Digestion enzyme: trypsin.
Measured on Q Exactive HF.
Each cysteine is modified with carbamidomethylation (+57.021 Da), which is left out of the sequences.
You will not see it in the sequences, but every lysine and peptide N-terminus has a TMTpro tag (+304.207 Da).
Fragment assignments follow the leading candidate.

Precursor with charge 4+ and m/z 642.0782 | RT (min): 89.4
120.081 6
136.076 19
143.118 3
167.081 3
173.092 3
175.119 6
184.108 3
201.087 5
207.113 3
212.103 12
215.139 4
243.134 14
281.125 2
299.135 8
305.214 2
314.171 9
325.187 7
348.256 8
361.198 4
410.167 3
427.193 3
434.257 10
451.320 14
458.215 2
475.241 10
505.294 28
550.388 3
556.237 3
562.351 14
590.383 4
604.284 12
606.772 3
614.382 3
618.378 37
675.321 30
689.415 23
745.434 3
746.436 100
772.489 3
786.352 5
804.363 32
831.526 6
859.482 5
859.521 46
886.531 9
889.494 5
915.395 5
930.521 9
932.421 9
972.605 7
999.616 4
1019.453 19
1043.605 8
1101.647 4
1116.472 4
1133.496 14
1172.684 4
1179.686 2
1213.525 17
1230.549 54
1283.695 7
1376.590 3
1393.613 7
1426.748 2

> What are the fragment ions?
- imm Y, 136.076
- internal-EA-CO, 173.092
- y1+, 175.119
- internal-PN-CO, 184.108
- internal-EA, 201.087
- internal-PN, 212.103
- internal-LE-CO, 215.139
- internal-LE, 243.134
- internal-PNS-H2O, 281.125
- internal-PNS, 299.135
- whole tag, 305.214
- internal-LEA, 314.171
- y2+, 361.198
- internal-PNSQ, 427.193
- b1+, 434.257
- y3-NH3+, 458.215
- y3+, 475.241
- b2+, 505.294
- internal-PNSQE, 556.237
- a3+, 590.383
- y4+, 604.284
- y10-H2O++, 606.772
- b3+, 618.378
- y5+, 675.321
- b4+, 689.415
- b5+, 746.436
- y6-H2O+, 786.352
- y6+, 804.363
- a6+, 831.526
- b6+, 859.521
- y7-NH3+, 915.395
- y7+, 932.421
- b7+, 972.605
- y8+, 1019.453
- b8+, 1101.647
- y9-NH3+, 1116.472
- y9+, 1133.496
- b9+, 1172.684
- y10-NH3+, 1213.525
- y10+, 1230.549
- y11-NH3+, 1376.590
- y11+, 1393.613

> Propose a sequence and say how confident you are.
EALAGLLEAYPNSQEAENWR (99%)

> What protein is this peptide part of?
Microtubule-actin cross-linking factor 1 (Macf1, D3ZHV2), residues 2462 to 2481.

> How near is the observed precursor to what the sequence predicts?
The mass error is +0.2 ppm, as the calculated m/z is 642.0781.